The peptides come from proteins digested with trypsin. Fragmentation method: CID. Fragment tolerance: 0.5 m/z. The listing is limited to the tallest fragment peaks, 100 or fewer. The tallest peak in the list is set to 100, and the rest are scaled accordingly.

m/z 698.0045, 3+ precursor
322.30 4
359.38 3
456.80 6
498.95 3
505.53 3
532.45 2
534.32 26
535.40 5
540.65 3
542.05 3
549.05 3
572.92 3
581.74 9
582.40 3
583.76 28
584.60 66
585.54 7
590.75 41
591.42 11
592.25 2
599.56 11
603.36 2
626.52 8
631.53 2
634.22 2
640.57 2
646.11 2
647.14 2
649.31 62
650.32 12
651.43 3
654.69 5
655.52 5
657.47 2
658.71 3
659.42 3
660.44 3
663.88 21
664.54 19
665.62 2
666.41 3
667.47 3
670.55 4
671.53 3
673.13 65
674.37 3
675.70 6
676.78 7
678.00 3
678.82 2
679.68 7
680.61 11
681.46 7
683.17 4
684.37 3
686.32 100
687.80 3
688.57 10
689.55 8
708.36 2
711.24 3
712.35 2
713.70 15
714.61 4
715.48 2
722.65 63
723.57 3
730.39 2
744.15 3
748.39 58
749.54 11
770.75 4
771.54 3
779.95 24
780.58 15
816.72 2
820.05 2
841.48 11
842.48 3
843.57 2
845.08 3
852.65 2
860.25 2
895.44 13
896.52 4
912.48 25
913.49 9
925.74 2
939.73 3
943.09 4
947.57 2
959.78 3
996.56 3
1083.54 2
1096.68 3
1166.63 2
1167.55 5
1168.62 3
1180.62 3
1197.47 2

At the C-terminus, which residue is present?
Arginine (R)

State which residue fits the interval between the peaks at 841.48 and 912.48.
Gap of 71.00 observed, consistent with residue mass 71.04 for alanine (A).

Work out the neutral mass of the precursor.
The value is 2090.992 Da, the product of (m/z − 1.00728) and 3.

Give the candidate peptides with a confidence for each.
NQKVIEEAPSTFVDPDM(ox)R
Conf.: 99%

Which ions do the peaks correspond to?
322.30 -> y2, 534.32 -> y4, 649.31 -> y5, 748.39 -> y6, 895.44 -> y7, 996.56 -> y8, 1083.54 -> y9, 1180.62 -> y10, 590.75 -> y10++, 626.52 -> y11++, 841.48 -> b7, 912.48 -> b8, 1096.68 -> b10, 599.56 -> b11++, 673.13 -> b12++, 722.65 -> b13++, 779.95 -> b14++, 663.88 -> b12-H2O++, 713.70 -> b13-H2O++, 535.40 -> y4 isotope, 650.32 -> y5 isotope, 749.54 -> y6 isotope, 842.48 -> b7 isotope, 896.52 -> y7 isotope, 913.49 -> b8 isotope

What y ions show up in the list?
y2, y4, y5, y6, y7, y8, y9, y10 and y11.

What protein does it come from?
Propionyl-CoA carboxylase alpha chain, mitochondrial (A0A8W8IXM5), residues 289 to 306 (shared; other genes: 2).

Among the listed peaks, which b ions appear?
b7, b8, b10, b11, b12, b13 and b14.

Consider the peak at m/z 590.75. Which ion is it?
At m/z 590.75: y10++, corresponding to the last 10 residues (PSTFVDPDMR), charge 2+.